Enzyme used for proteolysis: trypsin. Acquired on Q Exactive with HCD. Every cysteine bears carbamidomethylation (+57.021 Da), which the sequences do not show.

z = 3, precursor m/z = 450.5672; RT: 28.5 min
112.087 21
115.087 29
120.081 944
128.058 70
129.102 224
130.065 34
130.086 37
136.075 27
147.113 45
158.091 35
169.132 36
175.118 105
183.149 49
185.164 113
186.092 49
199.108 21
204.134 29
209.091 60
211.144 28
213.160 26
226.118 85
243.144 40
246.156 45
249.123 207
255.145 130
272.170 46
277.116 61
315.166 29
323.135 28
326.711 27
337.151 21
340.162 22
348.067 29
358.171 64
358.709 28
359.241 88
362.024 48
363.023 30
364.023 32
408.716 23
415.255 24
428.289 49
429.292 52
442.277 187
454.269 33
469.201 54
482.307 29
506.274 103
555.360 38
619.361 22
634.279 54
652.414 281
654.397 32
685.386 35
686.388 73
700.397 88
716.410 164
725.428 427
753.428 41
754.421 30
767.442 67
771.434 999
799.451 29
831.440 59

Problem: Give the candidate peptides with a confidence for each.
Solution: FENKDPLM(+15.99)LAR
Confidence: confident, 99%

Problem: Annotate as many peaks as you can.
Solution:
m/z 175.118: y1
m/z 246.156: y2
m/z 359.241: y3
m/z 506.274: y4
m/z 619.361: y5
m/z 716.410: y6
m/z 358.709: y6++
m/z 831.440: y7
m/z 277.116: b2
m/z 634.279: b5
m/z 158.091: y1-NH3
m/z 442.277: y4-CH4SO
m/z 555.360: y5-CH4SO
m/z 652.414: y6-CH4SO
m/z 326.711: y6-CH4SO++
m/z 767.442: y7-CH4SO
m/z 249.123: a2
m/z 358.171: internal-NKD
m/z 112.087: R-NH3 immonium
m/z 120.081: F immonium

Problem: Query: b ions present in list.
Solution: b2 and b5.

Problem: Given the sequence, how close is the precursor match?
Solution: We calculate m/z 450.5676, so the error is -0.9 ppm.

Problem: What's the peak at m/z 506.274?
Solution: m/z 506.274 represents y4, namely the last 4 residues (MLAR), charge 1+.

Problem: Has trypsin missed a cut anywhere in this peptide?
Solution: 1 left uncut: after K4.